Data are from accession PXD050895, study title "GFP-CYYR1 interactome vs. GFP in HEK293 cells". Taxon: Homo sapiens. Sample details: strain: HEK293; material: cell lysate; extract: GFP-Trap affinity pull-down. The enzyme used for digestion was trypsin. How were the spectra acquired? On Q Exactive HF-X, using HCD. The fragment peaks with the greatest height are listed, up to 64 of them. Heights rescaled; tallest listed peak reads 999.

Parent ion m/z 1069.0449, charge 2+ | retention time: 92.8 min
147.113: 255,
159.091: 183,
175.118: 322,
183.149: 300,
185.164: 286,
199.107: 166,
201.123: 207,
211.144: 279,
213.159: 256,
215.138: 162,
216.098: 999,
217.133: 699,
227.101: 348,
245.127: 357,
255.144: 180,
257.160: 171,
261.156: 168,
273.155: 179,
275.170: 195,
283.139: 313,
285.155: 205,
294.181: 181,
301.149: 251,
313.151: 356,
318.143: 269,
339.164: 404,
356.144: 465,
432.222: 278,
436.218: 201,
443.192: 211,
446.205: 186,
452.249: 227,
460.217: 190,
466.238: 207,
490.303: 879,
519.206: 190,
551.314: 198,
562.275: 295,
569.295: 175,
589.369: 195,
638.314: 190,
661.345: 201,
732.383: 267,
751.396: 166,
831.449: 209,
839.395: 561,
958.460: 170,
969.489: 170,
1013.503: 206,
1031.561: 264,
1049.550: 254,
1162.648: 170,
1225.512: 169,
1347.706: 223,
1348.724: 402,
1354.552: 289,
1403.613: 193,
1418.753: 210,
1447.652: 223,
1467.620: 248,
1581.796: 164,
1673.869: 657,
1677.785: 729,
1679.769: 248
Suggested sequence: GGSVYPDICTISLVAVSDVNK
Probability correct: 99%
Modifications: none | Calculated mass: 2136.0773 Da | Bond coverage: 10 of 20 | Source protein: Protein arginine N-methyltransferase 3 (PRMT3, O60678) | Position in protein: 355-375
Peaks accounted for: 147.113 y1+, 261.156 y2+, 273.155 a4+, 283.139 b4-H2O+, 301.149 b4+, 446.205 b5-H2O+, 562.275 y5+, 661.345 y6+, 732.383 y7+, 831.449 y8+, 1031.561 y10+, 1348.724 y13+, 1673.869 y16+